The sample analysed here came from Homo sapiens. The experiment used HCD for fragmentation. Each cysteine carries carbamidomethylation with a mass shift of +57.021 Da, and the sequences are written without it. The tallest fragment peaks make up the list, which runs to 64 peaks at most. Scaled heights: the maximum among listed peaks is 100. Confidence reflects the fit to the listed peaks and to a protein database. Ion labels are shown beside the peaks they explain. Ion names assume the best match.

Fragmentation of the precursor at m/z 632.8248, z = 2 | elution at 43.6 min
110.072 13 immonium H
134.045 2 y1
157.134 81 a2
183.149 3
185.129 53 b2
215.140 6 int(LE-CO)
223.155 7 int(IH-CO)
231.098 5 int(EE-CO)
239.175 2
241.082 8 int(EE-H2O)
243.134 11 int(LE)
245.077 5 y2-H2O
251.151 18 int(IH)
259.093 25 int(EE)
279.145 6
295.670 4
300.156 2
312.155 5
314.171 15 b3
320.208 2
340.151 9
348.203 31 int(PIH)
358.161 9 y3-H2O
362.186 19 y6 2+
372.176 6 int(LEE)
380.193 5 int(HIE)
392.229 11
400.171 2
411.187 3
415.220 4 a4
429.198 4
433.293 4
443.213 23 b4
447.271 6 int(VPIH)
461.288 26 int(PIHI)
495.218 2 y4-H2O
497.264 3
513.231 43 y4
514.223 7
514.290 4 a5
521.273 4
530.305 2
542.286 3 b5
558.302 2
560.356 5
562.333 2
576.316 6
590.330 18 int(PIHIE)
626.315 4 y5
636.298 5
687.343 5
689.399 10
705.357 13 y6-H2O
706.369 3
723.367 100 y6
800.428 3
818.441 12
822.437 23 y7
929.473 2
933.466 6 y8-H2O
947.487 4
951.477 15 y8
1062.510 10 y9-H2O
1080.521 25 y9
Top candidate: ALEEVPIHIED
Match confidence: confident
Other candidates: nothing close
Modifications: none
Precursor mass error: +0.3 ppm
Explained intensity: 83%
Protein match: F-actin-uncapping protein LRRC16A (CARMIL1, Q5VZK9)
Position in protein: 945-955
Species: Homo sapiens
Residues the ladder does not order: A1-L2, H8-E10